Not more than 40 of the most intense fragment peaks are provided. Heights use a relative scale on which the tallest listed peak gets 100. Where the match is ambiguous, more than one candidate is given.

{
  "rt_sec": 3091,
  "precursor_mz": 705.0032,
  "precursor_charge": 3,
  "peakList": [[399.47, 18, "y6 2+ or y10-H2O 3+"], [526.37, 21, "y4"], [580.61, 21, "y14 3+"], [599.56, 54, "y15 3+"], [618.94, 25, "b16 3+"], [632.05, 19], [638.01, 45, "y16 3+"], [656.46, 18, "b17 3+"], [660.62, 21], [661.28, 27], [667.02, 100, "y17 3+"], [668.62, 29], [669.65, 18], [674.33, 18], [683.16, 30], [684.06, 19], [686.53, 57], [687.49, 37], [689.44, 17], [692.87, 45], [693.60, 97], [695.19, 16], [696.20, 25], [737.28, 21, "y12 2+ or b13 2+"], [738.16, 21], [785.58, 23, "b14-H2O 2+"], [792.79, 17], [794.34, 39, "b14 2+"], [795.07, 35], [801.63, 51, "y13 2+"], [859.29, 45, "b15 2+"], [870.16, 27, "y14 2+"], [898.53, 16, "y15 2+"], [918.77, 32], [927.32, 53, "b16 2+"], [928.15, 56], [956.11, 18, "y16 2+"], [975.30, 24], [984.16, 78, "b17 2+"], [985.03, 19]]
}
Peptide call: DSDGHQFIITSDRDEHIK
Probability: 0.99
Other possibilities: none found
Modified residues: none
Chemical formula: C89H137N27O33
Precursor mass error: +0.3 ppm
Matched intensity: 50%
Cleavages seen: 9 of 17
Organism: Saccharomyces cerevisiae
Order not fixed by the main ion series: Q6-D14

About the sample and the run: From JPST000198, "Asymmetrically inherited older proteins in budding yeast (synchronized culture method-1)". The origin of the sample is Saccharomyces cerevisiae. Proteolytic enzyme: trypsin. The data come from LTQ Orbitrap. Fragment tolerance: 0.5 m/z.